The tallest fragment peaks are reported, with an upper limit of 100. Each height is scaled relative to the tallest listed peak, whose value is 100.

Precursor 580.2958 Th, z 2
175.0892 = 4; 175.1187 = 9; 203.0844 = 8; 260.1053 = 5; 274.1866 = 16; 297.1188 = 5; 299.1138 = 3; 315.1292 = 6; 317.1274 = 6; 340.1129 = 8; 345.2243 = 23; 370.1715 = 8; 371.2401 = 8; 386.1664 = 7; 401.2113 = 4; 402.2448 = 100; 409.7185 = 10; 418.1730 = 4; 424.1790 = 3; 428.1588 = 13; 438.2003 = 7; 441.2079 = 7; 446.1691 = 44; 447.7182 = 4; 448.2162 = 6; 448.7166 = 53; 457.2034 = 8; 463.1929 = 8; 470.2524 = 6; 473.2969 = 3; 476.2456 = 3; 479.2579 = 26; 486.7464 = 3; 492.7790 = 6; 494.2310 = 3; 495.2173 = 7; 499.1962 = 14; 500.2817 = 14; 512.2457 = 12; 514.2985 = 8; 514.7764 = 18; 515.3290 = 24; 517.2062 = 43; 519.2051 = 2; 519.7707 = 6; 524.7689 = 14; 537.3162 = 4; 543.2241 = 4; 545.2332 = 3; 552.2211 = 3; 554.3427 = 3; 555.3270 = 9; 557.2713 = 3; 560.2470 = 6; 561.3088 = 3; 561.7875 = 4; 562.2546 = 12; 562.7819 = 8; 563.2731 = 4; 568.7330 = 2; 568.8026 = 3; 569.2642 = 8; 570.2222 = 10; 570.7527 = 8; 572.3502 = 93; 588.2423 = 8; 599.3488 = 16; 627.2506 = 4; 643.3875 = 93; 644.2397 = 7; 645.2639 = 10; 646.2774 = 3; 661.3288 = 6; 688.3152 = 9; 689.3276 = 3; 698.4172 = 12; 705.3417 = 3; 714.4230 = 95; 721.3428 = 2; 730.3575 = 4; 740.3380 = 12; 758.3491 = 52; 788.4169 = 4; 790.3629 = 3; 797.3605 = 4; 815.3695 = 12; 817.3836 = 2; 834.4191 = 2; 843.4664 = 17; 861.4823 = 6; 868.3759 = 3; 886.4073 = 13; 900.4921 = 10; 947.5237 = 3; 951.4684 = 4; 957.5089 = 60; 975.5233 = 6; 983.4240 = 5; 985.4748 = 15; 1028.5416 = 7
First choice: MAGGEAAGLGAVR - 0.99
Modified residues: none
Elemental formula: C47H82N16O16S
Monoisotopic mass: 1158.5815 Da
Backbone bonds with an ion: 12 of 12
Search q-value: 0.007
Cleavage: one end was not made by the enzyme
Annotated peaks: y4 (402.24); y8 (714.42); y6 (572.35); y7 (643.39); y11 (957.51); b9 (758.35); b5 (446.17); b6 (517.21); y11 2+ (479.26); y5 (515.33); y3 (345.22); y12 2+ (514.78); y9 (843.47); y2 (274.19); b12 (985.47); b6-H2O (499.20); b5-H2O (428.16); b11 (886.41); b10 (815.37); b9-H2O (740.34); y10 (900.49); b8 (645.26); y6-NH3 (555.33); y1 (175.12); b2 (203.08); b7 (588.24); y12 (1028.54); a7 (560.25); int. AGGE (315.13); y11-H2O 2+ (470.25); b4 (317.13); b3 (260.11); a2 (175.09); a9 (730.36); a5 (418.17); b8-H2O (627.25); b10-H2O (797.36); b4-H2O (299.11)

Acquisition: For digestion, trypsin was used. The mass spectrometer used was LTQ Orbitrap Velos, with CID as the fragmentation method.